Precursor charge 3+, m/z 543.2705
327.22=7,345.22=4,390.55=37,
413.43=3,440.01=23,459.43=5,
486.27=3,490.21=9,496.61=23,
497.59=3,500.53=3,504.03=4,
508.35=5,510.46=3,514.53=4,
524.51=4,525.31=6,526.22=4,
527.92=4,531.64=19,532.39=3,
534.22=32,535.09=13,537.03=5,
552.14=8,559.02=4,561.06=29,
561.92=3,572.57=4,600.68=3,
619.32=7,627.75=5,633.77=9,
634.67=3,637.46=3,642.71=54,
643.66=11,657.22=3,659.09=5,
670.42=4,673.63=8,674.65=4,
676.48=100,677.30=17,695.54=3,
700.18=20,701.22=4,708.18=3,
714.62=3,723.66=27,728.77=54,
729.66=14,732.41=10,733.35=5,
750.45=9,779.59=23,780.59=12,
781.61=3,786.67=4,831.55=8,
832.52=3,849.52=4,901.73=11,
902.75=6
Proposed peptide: GDGDYEIVPGLHIDK (0.99)
Mods: none | Chemical formula: C72H110N18O25 | Precursor neutral mass: 1626.790 Da
Annotation: 345.22 b4+, 390.55 y7++, 440.01 y8++, 490.21 b5-H2O+, 496.61 y9++, 561.06 y10++, 642.71 y11++, 700.18 y12++, 728.77 y13++, 732.41 b14-H2O++ or b7-H2O+, 750.45 b7+, 779.59 y7+, 780.59 y7+ isotope

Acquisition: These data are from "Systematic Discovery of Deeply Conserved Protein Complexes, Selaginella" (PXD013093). The sample was taken from Selaginella moellendorffii. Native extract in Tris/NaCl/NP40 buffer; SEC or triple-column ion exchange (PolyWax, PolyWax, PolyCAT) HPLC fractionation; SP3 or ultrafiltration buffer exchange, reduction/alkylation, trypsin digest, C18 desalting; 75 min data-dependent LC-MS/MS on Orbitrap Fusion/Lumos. Conditions of this sample: run type: fraction series; material: green tissue; extract: native protein extract, size exclusion chromatography; fraction: SEC fraction 20. The protease here was trypsin. Analysis was carried out on Orbitrap Fusion Lumos. Low-resolution MS/MS; allow 0.5 m/z on fragment masses.